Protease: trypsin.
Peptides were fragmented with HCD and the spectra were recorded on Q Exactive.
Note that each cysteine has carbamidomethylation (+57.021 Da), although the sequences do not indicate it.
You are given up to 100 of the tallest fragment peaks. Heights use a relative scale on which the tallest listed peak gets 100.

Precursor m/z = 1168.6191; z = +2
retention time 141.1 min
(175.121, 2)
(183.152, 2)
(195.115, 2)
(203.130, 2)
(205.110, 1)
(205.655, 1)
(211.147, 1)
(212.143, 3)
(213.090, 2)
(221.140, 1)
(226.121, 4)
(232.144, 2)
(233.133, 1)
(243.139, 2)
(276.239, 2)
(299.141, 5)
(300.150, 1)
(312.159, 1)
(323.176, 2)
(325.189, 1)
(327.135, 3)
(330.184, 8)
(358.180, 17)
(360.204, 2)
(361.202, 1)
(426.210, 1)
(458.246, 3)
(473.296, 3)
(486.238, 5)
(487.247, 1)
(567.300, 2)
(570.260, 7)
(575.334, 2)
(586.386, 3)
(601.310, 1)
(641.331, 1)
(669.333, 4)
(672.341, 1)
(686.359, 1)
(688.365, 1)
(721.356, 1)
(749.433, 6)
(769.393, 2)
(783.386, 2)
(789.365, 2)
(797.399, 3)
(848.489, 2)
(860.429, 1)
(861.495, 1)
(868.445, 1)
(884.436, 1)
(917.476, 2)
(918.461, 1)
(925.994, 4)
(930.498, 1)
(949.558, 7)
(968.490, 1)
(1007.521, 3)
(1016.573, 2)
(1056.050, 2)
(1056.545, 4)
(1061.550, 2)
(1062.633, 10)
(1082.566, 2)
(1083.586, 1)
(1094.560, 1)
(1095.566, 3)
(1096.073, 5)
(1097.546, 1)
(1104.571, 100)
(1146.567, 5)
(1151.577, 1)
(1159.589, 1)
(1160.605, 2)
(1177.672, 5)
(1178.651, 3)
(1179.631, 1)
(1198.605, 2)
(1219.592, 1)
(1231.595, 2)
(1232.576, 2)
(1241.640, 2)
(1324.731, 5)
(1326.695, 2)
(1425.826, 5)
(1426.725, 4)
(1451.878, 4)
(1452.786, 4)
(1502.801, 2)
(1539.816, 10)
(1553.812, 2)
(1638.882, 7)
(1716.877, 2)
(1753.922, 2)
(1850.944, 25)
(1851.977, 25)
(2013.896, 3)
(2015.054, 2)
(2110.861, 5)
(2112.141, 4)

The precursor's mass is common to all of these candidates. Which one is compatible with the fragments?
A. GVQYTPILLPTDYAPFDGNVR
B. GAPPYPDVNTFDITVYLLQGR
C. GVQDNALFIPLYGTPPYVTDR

GAPPYPDVNTFDITVYLLQGR, listed as B.

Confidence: 0.99
Identified fragments: y19²⁺ = 1104.571, y16 = 1850.944, PPY internal = 358.180, y13 = 1539.816, y9 = 1062.633, y14 = 1638.882, PPYPD internal = 570.260, y8 = 949.558, y6 = 749.433, b5 = 486.238, y10 = 1177.672, y19-NH3²⁺ = 1096.073, y11 = 1324.731, y18²⁺+i = 1056.545, b3 = 226.121, y16²⁺ = 925.994, y19-H2O²⁺ = 1095.566, y17²⁺ = 1007.521, a5 = 458.246, b8 = 797.399, y3 = 360.204, y2 = 232.144, y1 = 175.121, b4 = 323.176, y7 = 848.489, y18²⁺ = 1056.050, y15 = 1753.922, y16-NH3²⁺ = 917.476, PD internal = 213.090, PP internal = 195.115, a8 = 769.393, parent-H2O²⁺ = 1159.589, y15-H2O²⁺ = 868.445, PDV internal = 312.159